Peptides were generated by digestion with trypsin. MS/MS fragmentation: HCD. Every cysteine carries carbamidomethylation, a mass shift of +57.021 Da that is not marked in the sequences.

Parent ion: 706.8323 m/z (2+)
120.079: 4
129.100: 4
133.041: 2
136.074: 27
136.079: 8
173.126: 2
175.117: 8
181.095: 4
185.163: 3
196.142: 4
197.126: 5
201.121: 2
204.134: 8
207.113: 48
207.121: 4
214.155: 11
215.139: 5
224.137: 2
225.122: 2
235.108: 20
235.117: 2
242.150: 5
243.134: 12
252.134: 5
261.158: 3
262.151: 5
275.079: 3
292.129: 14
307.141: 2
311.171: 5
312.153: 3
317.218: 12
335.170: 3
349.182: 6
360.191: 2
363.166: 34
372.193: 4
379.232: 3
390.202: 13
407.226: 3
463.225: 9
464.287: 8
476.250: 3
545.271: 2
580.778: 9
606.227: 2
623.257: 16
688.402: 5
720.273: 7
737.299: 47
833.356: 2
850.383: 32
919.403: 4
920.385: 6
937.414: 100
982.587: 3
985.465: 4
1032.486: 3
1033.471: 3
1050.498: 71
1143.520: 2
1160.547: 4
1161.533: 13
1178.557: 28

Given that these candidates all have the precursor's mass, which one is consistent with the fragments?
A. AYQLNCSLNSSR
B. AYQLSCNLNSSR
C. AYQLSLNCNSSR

Pick C, AYQLSLNCNSSR. The b and y ion matches total 10 for A, 11 for B and 13 for C.

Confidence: 0.99
Fragment annotation:
175.117 y1
262.151 y2
349.182 y3
463.225 y4
623.257 y5
737.299 y6
850.383 y7
937.414 y8
1050.498 y9
1178.557 y10
235.108 b2
363.166 b3
476.250 b4
606.227 y5-NH3
720.273 y6-NH3
833.356 y7-NH3
919.403 y8-H2O
920.385 y8-NH3
1032.486 y9-H2O
1033.471 y9-NH3
1160.547 y10-H2O
1161.533 y10-NH3
580.778 y10-H2O++
545.271 b5-H2O
207.113 a2
335.170 a3
173.126 int(LS-CO)
201.121 int(LS)
214.155 int(QL-CO)
242.150 int(QL)
275.079 int(NC)
292.129 int(YQ)
133.041 imm C(cam)
136.074 imm Y